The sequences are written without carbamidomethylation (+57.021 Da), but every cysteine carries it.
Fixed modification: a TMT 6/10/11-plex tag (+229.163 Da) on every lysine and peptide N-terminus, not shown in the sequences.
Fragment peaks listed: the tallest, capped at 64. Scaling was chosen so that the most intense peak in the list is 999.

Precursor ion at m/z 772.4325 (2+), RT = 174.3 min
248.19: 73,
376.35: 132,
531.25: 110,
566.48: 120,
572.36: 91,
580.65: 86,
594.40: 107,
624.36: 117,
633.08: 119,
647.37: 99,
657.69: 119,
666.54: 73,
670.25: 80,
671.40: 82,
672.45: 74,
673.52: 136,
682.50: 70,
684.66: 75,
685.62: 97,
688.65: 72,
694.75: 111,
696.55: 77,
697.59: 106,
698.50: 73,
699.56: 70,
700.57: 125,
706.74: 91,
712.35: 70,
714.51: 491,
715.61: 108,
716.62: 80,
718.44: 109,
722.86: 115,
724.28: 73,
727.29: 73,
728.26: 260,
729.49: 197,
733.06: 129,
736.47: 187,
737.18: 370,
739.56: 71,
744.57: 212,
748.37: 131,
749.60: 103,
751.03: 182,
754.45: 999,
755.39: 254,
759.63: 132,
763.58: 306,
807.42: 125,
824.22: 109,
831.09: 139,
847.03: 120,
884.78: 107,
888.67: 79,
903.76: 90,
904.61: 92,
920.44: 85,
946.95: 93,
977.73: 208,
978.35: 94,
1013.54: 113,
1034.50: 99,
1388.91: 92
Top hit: WDEFIFTK
P(correct): 90%
Mods: only the fixed ones | Elemental formula: C70[13C]8H112N12[15N]2O18 | Explained intensity: 16% | Cleavages seen: 5 of 7 | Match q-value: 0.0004 | Protein match: Tetraspanin-14 (Tspan14, Q8QZY6) | Location: 212-219 | Protein's organism: Mus musculus | Precursor neutral mass: 1542.850 Da
Annotated peaks:
376.35 y1
624.36 y3
737.18 y4
884.78 y5
1013.54 y6
531.25 b2
807.42 b4
920.44 b5
763.58 precursor-H2O^2

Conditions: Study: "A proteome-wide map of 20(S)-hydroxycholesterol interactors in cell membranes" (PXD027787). Sample species: Mus musculus. Sample conditions: strain: NIH3T3; material: cell lysate; extract: biotinylated 20(S)-hydroxycholesterol probe pulldown; method: TMT10plex labelling, real-time search. Digested with trypsin. The data were collected using CID fragmentation. The fragment scans are low resolution (about ±0.5 m/z).